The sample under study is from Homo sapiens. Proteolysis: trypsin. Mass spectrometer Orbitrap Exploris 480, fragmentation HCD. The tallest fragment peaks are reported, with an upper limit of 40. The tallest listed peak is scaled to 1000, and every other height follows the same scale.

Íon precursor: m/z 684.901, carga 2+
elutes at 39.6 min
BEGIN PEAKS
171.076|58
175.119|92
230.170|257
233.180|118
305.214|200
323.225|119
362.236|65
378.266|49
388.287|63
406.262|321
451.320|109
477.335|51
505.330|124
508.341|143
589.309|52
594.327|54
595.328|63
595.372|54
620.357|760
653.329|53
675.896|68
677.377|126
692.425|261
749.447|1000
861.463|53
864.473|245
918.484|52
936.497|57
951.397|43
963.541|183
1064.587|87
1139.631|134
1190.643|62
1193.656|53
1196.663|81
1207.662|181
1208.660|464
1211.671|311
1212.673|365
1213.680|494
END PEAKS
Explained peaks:
mz,ion
451.32,y1 +K[TMTpro]
508.34,y2 +G
595.37,y3 +S
692.43,y4 +P
749.45,y5 +G
864.47,y6 +D
963.54,y7 +V
406.26,b1 +[TMTpro]-T
505.33,b2 +V
620.36,b3 +D
677.38,b4 +G
861.46,b6 +PS
918.48,b7 +G
378.27,a1
477.34,a2
675.90,prec-H2O²⁺
305.21,whole tag
Match: [TMTpro]-TVDGPSGK[TMTpro] - 99%
Mods: a TMTpro tag on the N-terminus and a TMTpro tag on K8; Elemental formula: C47[13C]14H103N11[15N]4O19; Monoisotopic mass: 1367.7906 Da; Matched intensity: 53%; Backbone bonds with an ion: 7 of 7; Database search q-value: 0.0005; Source protein: Glyceraldehyde-3-phosphate dehydrogenase (GAPDH, P04406); Protein positions: 187-194; Observed mass: 1367.787 Da; Order taken from the database: none